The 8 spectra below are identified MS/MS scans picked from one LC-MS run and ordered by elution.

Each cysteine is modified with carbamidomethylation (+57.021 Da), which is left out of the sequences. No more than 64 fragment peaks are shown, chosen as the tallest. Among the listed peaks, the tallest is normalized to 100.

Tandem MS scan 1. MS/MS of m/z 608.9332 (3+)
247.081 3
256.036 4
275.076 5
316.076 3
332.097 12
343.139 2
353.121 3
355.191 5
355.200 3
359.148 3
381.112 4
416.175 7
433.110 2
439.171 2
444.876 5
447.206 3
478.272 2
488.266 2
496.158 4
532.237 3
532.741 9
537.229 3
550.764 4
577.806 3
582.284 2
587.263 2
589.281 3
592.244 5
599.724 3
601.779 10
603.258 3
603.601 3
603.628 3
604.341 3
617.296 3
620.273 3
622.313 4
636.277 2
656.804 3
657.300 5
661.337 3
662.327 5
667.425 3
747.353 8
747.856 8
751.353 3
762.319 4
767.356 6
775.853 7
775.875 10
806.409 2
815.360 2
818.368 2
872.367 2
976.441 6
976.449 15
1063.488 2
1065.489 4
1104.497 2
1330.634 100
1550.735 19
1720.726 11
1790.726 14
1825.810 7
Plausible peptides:
* NCGYPGISPEECASRK, 0.90
Fragment annotation: 275.076 (b2), 332.097 (b3), 532.237 (y9++), 603.258 (prec-NH3+++), 617.296 (y11++), 657.300 (y12-NH3++), 747.353 (y13++), 747.856 (y13++ isotope), 762.319 (b7), 767.356 (y14-NH3++), 775.875 (y14++), 976.449 (y8), 1063.488 (y9), 1330.634 (y12), 1550.735 (y14)

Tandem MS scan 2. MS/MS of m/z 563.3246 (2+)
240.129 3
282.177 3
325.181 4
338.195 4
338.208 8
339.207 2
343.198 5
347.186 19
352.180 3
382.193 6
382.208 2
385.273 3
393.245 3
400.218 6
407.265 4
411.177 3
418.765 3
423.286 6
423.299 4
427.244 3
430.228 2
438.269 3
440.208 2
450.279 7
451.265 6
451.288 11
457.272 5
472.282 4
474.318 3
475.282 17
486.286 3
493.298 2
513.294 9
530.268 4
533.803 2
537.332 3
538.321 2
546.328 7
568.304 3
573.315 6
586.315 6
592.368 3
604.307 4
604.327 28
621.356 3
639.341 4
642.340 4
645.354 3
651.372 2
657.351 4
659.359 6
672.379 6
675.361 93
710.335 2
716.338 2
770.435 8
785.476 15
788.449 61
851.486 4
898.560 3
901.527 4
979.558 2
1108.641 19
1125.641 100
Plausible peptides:
* [Gln->pyro-Glu]-QLLLAEKAEK, 0.99
Fragment annotation: 338.208 (b3), 347.186 (y3), 400.218 (internal AEKA), 451.265 (y8++), 451.288 (b4), 457.272 (y4-H2O), 475.282 (y4), 586.315 (y5-H2O), 604.327 (y5), 651.372 (b6), 657.351 (y6-H2O), 675.361 (y6), 770.435 (y7-H2O), 788.449 (y7), 901.527 (y8), 979.558 (b9), 1125.641 (prec)

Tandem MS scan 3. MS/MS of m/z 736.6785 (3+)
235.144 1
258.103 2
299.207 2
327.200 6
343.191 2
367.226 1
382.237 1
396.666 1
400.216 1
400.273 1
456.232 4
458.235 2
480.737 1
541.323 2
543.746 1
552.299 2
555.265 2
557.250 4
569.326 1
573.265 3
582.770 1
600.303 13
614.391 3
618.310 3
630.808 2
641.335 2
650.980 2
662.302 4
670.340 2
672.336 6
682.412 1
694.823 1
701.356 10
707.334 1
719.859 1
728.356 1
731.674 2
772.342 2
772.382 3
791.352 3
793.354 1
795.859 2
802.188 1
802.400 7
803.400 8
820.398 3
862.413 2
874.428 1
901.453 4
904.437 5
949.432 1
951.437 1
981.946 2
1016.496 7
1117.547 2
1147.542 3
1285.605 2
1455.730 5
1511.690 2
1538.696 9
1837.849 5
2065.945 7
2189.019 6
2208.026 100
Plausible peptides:
* AADLDAIHDTVHEMAKDEAR, 0.90
Fragment annotation: 258.103 (b3), 543.746 (y9++), 557.250 (b6), 600.303 (y5-H2O), 618.310 (y5), 650.980 (y17+++), 670.340 (b7), 672.336 (y6-NH3), 694.823 (b13++), 795.859 (b15++), 802.400 (y7-H2O), 820.398 (y7), 949.432 (y8), 981.946 (b18++), 1538.696 (y13), 1837.849 (y16), 2065.945 (y18), 2208.026 (prec)
Likely interfering peptide: GGVIMDVTTPEQAR, 2+, precursor 737.37. Ions: 327.200 (b4), 573.265 (b6), 701.356 (y6), 874.428 (b9), 1016.496 (y9), 1147.542 (y10)

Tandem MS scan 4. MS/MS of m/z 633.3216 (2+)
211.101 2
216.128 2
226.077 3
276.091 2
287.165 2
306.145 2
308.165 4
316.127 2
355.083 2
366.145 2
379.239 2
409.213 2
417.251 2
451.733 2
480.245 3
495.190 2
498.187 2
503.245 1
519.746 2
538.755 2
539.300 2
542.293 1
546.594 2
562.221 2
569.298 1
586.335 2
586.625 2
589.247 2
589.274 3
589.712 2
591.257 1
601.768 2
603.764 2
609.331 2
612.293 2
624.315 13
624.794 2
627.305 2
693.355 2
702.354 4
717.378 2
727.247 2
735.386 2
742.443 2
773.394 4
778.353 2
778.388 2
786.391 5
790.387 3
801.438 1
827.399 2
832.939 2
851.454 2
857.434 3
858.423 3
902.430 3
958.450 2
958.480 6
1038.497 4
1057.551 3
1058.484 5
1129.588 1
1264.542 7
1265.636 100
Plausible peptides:
* HAVTAYFIMGR, 0.90
Fragment annotation: 624.315 (prec-H2O++), 786.391 (y6), 790.387 (b7), 857.434 (y7), 958.480 (y8), 1057.551 (y9), 1265.636 (prec)

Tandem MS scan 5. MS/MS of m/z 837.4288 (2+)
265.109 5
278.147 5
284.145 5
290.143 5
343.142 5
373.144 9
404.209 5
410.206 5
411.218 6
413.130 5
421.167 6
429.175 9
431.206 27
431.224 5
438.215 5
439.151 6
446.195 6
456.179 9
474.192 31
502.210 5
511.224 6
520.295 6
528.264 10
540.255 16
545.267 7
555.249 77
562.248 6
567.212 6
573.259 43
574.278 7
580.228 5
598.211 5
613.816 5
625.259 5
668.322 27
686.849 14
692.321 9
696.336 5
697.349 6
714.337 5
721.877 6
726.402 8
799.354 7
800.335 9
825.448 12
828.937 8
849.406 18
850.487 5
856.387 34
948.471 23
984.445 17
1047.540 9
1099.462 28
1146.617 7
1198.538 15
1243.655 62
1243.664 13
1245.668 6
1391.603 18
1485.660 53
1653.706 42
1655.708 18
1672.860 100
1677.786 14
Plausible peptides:
* TSLEPVVVDGNVTTSR, 0.90
Fragment annotation: 431.206 (b4), 528.264 (b5), 613.816 (y12-NH3++), 686.849 (y13++), 726.402 (b7), 849.406 (y8), 948.471 (y9), 1047.540 (y10), 1146.617 (y11), 1243.664 (y12)

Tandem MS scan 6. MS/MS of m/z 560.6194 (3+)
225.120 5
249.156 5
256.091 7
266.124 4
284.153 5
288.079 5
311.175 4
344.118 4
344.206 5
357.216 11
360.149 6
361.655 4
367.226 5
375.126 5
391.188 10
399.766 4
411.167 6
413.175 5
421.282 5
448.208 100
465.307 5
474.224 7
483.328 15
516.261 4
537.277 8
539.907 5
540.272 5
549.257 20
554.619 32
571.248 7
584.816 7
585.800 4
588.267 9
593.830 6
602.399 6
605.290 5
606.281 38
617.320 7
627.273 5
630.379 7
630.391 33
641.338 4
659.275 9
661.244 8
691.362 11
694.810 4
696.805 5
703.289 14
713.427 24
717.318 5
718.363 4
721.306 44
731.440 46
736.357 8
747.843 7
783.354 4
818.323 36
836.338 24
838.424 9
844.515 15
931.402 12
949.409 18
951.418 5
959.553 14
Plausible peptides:
* KLLQFTLDDGTGTDR, 0.99
Fragment annotation: 266.124 (y5-H2O++), 288.079 (internal DDG), 357.216 (b6-H2O++), 391.188 (y3), 448.208 (y4), 465.307 (b4-H2O), 483.328 (b4), 549.257 (y5), 554.619 (prec-H2O+++), 588.267 (y6-H2O), 602.399 (a5), 606.281 (y6), 630.391 (b5), 703.289 (y7-H2O), 713.427 (b6-H2O), 721.306 (y7), 731.440 (b6), 818.323 (y8-H2O), 836.338 (y8), 844.515 (b7), 931.402 (y9-H2O), 949.409 (y9), 959.553 (b8)

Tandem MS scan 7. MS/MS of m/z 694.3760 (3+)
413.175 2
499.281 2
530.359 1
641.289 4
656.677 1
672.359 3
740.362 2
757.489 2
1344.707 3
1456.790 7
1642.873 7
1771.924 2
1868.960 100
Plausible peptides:
* LVPEWIDVDQENLKGVVK, 0.90
Fragment annotation: 499.281 (y9-NH3++), 530.359 (y5), 641.289 (internal PEWID), 672.359 (y12++), 740.362 (internal PEWIDV), 757.489 (y7), 1456.790 (y13), 1642.873 (y14), 1771.924 (y15), 1868.960 (y16)

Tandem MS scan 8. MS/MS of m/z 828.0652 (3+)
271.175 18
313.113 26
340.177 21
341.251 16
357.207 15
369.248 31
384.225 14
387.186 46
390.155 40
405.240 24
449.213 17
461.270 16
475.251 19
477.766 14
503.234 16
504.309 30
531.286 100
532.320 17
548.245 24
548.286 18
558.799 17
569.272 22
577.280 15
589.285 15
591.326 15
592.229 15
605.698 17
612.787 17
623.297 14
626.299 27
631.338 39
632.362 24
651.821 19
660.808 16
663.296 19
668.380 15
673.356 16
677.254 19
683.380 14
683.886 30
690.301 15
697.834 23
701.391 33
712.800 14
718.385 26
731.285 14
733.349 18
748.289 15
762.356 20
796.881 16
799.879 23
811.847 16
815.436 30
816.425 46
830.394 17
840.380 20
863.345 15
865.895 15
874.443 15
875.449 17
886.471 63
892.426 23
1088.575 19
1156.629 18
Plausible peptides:
* VAVVYWSSTGNTEAMANAVADGIR, 0.90
Fragment annotation: 271.175 (y2-NH3), 341.251 (a4), 369.248 (b4), 449.213 (internal VYW), 531.286 (y5), 548.286 (internal VVYW), 683.380 (y7-H2O), 701.391 (y7), 718.385 (b6), 815.436 (y8), 830.394 (y17-H2O++), 874.443 (b8-H2O), 886.471 (y9)

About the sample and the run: Enzyme used for proteolysis: trypsin.